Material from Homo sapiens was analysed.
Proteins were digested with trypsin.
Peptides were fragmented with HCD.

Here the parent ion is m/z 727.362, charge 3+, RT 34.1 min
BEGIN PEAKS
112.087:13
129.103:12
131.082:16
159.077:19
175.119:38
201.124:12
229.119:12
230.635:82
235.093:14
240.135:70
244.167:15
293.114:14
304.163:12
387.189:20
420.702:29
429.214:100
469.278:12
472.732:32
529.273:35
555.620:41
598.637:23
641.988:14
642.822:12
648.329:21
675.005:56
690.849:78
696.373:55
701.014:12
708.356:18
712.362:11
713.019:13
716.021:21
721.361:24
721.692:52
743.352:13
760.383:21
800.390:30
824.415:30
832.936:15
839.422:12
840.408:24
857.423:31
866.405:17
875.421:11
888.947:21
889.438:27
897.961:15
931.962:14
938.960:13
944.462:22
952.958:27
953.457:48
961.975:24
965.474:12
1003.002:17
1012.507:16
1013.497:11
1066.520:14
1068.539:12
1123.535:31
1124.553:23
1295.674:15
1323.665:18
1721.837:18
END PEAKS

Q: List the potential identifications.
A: GTVEEQRPPELSPGAGDRER
P(correct): 99%

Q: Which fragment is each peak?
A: {"y_1": 175.119, "y_2": 304.163, "y_3^2+": 230.635, "y_7": 760.383, "y_8": 857.423, "y_8^2+": 429.214, "y_9": 944.462, "y_9^2+": 472.732, "y_10^2+": 529.273, "y_13^2+": 690.849, "y_15^2+": 832.936, "y_17^2+": 961.975, "y_19^3+": 708.356, "b_2": 159.077, "b_4": 387.189, "b_7": 800.390, "b_10": 1123.535, "b_12": 1323.665, "b_18^2+": 938.960, "y_7-17": 743.352, "y_8-18": 839.422, "y_8-17": 840.408, "y_8-17^2+": 420.702, "y_15-17^2+": 824.415, "y_16-17^2+": 888.947, "y_17-18^2+": 952.958, "y_17-17^2+": 953.457, "y_18-17^2+": 1003.002, "b_3-18": 240.135, "a_2": 131.082, "prec-18^3+": 721.361, "prec-17^3+": 721.692, "int(TV)": 201.124, "int(VE)": 229.119, "Imm-R-17": 112.087}